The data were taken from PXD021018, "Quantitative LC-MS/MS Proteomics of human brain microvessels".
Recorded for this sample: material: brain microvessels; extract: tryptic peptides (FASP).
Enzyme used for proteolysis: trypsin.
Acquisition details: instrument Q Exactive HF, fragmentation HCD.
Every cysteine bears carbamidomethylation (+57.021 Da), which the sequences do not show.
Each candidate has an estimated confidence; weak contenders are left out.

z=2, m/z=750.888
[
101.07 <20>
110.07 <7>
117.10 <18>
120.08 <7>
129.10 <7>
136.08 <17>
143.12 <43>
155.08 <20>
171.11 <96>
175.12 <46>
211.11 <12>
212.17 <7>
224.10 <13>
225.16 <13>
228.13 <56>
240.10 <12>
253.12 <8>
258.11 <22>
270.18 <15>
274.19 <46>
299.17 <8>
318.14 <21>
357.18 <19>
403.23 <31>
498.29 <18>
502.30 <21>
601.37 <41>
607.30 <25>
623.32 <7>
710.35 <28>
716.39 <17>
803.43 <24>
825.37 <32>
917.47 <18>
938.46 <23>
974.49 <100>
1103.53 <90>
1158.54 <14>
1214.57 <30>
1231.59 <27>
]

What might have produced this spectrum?
VAVQEGNSDVVEVR
Estimated probability: 99%
Competing matches: none in contention

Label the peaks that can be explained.
974.49 [y9], 171.11 [b2], 1103.53 [y10], 228.13 [VQ internal], 175.12 [y1], 274.19 [y2], 143.12 [a2], 601.37 [y5], 403.23 [y3], 1214.57 [y11-NH3], 1231.59 [y11], 607.30 [y11-H2O++], 803.43 [y7], 258.11 [QE internal], 502.30 [y4], 101.07 [Imm-Q], 357.18 [VQE internal], 917.47 [y8], 716.39 [y6], 270.18 [b3], 240.10 [QE-H2O internal], 299.17 [AVQ internal]

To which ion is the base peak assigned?
The ion y9 gives the peak at m/z 974.49; it corresponds to the last 9 residues (GNSDVVEVR), charge 1+.

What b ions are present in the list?
b2 and b3.

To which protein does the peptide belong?
Sushi domain-containing protein 2 (SUSD2, Q9UGT4), residues 506 to 519.